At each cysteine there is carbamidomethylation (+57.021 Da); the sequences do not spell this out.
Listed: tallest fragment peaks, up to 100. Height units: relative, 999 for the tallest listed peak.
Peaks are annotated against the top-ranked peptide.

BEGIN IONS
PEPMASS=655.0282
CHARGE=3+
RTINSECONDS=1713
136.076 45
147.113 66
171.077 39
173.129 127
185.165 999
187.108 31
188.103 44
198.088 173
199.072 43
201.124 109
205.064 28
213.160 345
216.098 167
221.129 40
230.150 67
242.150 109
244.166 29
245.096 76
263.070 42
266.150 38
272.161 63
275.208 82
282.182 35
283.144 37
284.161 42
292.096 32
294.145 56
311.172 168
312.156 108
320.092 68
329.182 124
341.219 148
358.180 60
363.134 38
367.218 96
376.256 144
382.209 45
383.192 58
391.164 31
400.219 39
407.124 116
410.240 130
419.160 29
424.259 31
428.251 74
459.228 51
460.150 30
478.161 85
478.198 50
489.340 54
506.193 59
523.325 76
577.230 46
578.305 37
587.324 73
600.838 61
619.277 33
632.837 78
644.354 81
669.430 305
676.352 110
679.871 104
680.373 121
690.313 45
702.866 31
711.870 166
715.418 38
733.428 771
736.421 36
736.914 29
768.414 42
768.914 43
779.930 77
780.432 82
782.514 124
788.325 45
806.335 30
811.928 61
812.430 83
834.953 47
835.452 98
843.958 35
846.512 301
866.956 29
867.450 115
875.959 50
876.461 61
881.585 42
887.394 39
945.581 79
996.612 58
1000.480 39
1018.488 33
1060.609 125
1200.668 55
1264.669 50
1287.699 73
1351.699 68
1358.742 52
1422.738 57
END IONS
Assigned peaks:
147.113: y1
275.208: y2
376.256: y3
489.340: y4
733.428: y6
367.218: y6++
846.512: y7
945.581: y8
1060.609: y9
1264.669: y11
632.837: y11++
1351.699: y12
676.352: y12++
1422.738: y13
711.870: y13++
768.414: y14++
811.928: y15++
875.959: y16++
213.160: b2
341.219: b3
428.251: b4
1018.488: b10
669.430: y6-CH4SO
715.418: y6-H2O
782.514: y7-CH4SO
881.585: y8-CH4SO
996.612: y9-CH4SO
1200.668: y11-CH4SO
600.838: y11-CH4SO++
1287.699: y12-CH4SO
644.354: y12-CH4SO++
1358.742: y13-CH4SO
679.871: y13-CH4SO++
702.866: y13-H2O++
779.930: y15-CH4SO++
843.958: y16-CH4SO++
866.956: y16-H2O++
867.450: y16-NH3++
410.240: b4-H2O
523.325: b5-H2O
1000.480: b10-H2O
185.165: a2
173.129: internal-SI-CO
188.103: internal-QS-CO
198.088: internal-QS-H2O
201.124: internal-SI
205.064: internal-GM(+15.99)
216.098: internal-QS
230.150: internal-TK
242.150: internal-IQ
245.096: internal-PM(+15.99)
263.070: internal-M(+15.99)D
272.161: internal-SIA
292.096: internal-SGM(+15.99)
311.172: internal-IQS-H2O
320.092: internal-GM(+15.99)D
329.182: internal-IQS
358.180: internal-LPM(+15.99)
363.134: internal-ASGM(+15.99)
400.219: internal-QSIA
407.124: internal-SGM(+15.99)D
419.160: internal-GM(+15.99)DV
459.228: internal-PM(+15.99)IT
587.324: internal-PM(+15.99)ITK
680.373: y13-CH4SO++ isotope
768.914: y14++ isotope
780.432: y15-CH4SO++ isotope
812.430: y15++ isotope
876.461: y16++ isotope
Interpretation: VIQSIASGM(+15.99)DVLPM(+15.99)ITKK (secure, 99%)
Elemental formula: C85H151N21O27S2
Calculated mass: 1962.0530 Da
Intensity explained: 84%
Source protein: L-threonine 3-dehydrogenase Tdh (tdh, L7VMY8)
Location: 355-372
Species: Thermoclostridium stercorarium
Observed mass: 1962.063 Da
Order not fixed by the main ion series: V1-I2, G8-M9, P13-M14

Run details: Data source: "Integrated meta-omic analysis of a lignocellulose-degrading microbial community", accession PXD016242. The peptides come from proteins digested with trypsin. Instrument = Q Exactive; fragmentation = HCD.